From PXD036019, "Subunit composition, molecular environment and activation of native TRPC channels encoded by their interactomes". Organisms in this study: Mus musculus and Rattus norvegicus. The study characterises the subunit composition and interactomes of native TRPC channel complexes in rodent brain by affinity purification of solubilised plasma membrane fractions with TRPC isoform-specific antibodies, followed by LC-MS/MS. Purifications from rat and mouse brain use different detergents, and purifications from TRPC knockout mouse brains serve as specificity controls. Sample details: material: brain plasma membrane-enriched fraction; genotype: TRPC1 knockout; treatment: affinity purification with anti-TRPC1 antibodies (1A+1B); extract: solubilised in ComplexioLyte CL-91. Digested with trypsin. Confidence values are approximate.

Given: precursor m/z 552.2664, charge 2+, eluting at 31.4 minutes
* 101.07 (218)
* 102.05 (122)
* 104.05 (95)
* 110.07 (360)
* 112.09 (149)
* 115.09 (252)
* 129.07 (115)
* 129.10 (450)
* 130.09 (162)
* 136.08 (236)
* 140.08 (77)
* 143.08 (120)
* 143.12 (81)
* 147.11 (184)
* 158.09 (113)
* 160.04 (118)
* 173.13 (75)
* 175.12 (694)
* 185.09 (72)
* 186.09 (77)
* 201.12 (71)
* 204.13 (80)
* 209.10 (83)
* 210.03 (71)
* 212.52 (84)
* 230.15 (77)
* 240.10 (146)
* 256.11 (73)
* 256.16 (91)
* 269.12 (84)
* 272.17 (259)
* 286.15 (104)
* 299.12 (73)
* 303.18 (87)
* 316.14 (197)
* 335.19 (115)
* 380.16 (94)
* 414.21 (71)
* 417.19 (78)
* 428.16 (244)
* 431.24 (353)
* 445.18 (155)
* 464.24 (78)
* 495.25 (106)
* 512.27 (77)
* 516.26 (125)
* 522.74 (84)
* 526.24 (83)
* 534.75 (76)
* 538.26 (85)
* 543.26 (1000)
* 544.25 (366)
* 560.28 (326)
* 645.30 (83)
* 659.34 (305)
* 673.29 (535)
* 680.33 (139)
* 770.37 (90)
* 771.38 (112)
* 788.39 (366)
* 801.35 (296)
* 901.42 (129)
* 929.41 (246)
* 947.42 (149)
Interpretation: (+27.99)-MREVEQQR (prob. 90%)
Theoretical neutral mass: 1102.5189 Da
Mass error: -0.6 ppm
Intensity explained: 61%
Backbone bonds with an ion: 7 of 7
What each peak is:
* 101.07 (218) Q immonium
* 102.05 (122) E immonium
* 104.05 (95) M immonium
* 110.07 (360) ?
* 112.09 (149) R-NH3 immonium
* 115.09 (252) ?
* 129.07 (115) ?
* 129.10 (450) ?
* 130.09 (162) ?
* 136.08 (236) ?
* 140.08 (77) ?
* 143.08 (120) ?
* 143.12 (81) ?
* 147.11 (184) ?
* 158.09 (113) y1-NH3
* 160.04 (118) b1
* 173.13 (75) ?
* 175.12 (694) y1
* 185.09 (72) ?
* 186.09 (77) ?
* 201.12 (71) ?
* 204.13 (80) ?
* 209.10 (83) ?
* 210.03 (71) ?
* 212.52 (84) ?
* 230.15 (77) ?
* 240.10 (146) ?
* 256.11 (73) ?
* 256.16 (91) ?
* 269.12 (84) ?
* 272.17 (259) ?
* 286.15 (104) y2-NH3
* 299.12 (73) b2-NH3
* 303.18 (87) y2
* 316.14 (197) b2
* 335.19 (115) ?
* 380.16 (94) ?
* 414.21 (71) y3-NH3
* 417.19 (78) a3
* 428.16 (244) b3-NH3
* 431.24 (353) y3
* 445.18 (155) b3
* 464.24 (78) y7-NH3^2
* 495.25 (106) ?
* 512.27 (77) ?
* 516.26 (125) a4
* 522.74 (84) ?
* 526.24 (83) b4-H2O
* 534.75 (76) ?
* 538.26 (85) ?
* 543.26 (1000) precursor-H2O^2
* 544.25 (366) b4
* 560.28 (326) y4
* 645.30 (83) a5
* 659.34 (305) y5
* 673.29 (535) b5
* 680.33 (139) ?
* 770.37 (90) y6-H2O
* 771.38 (112) ?
* 788.39 (366) y6
* 801.35 (296) b6
* 901.42 (129) a7
* 929.41 (246) b7
* 947.42 (149) ?